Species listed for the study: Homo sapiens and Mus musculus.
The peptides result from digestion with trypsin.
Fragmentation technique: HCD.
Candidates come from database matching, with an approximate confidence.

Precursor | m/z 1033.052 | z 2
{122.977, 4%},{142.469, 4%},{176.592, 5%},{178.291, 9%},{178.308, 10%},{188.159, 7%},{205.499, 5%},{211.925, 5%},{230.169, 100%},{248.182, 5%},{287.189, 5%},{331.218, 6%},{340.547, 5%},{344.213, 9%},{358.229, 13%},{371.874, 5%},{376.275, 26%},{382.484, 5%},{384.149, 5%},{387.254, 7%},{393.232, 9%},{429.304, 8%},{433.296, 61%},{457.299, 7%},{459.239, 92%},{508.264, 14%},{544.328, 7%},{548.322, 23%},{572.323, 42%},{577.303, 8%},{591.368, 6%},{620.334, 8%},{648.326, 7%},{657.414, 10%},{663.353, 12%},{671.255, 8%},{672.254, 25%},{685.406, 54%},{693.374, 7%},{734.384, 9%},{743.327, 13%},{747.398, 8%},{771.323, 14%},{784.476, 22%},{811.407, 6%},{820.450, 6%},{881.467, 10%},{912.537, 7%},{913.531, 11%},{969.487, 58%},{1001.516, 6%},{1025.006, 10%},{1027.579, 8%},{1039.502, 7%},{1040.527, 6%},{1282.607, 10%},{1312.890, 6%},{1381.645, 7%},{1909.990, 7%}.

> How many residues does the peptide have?
A total of 16 residues.

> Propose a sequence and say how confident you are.
1. [TMT6plex]-GGDIIVQNSAFADN[Deamidated]GK[TMT6plex], probability 99%

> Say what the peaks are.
[(230.17, "whole tag"), (287.19, "b1+"), (344.21, "b2+"), (376.28, "y1+"), (433.30, "y2+"), (459.24, "b3+"), (544.33, "a4+"), (548.32, "y3+"), (572.32, "b4+"), (657.41, "a5+"), (663.35, "y4+"), (685.41, "b5+"), (734.38, "y5+"), (747.40, "y12++"), (784.48, "b6+"), (912.54, "b7+")]